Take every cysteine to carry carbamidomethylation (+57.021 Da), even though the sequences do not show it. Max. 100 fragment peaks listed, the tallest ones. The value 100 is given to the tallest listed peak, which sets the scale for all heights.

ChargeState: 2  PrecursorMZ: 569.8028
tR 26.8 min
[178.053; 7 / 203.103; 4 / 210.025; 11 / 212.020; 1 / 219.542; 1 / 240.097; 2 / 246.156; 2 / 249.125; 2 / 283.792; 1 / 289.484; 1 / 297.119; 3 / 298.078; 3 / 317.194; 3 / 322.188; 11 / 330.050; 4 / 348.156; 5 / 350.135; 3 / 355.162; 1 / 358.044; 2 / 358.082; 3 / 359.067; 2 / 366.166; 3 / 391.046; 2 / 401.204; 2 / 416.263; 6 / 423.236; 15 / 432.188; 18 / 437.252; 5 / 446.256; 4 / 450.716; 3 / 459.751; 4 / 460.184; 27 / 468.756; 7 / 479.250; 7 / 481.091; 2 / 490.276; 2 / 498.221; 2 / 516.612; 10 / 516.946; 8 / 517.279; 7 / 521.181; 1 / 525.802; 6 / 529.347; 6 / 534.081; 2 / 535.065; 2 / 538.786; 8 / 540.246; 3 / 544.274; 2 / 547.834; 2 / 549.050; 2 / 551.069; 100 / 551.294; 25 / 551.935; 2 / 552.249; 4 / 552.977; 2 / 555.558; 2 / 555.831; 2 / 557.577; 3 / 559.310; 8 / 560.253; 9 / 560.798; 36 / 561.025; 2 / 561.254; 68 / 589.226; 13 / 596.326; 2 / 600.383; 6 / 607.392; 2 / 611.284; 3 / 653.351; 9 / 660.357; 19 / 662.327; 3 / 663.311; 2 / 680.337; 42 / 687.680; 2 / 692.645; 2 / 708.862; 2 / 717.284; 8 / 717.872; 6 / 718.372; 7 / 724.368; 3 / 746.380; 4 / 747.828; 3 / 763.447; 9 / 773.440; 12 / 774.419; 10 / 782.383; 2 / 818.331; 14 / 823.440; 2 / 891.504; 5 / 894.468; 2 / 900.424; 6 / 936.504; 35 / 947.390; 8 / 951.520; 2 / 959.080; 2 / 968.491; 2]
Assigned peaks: precursor-H2O(2+) = 560.798 | y8 = 936.504 | y6 = 660.357 | y7 = 773.440 | y5 = 559.310 | y8(2+) = 468.756 | b4 = 479.250 | b3-H2O = 348.156 | b2 = 203.103 | y8-H2O(2+) = 459.751 | b3 = 366.166
Candidate: TTYLTPLSDK, 0.90
Modified residues: none | Molecular formula: C51H83N11O18 | Share of listed intensity explained: 19% | Cleavages seen: 4 of 9 | Measured neutral mass: 1137.591 Da | Order not fixed by the main ion series: P6-K10

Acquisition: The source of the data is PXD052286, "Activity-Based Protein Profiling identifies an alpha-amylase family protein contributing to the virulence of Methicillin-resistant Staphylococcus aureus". Organism: Staphylococcus aureus. Sample conditions: strain: USA300 JE2; material: cells; medium: tryptic soy agar with 100 mM MgCl2; time: 24 h growth; extract: streptavidin enrichment of probe-labelled proteins. Peptides were produced with trypsin as the protease. Which instrument and fragmentation? LTQ Orbitrap and CID.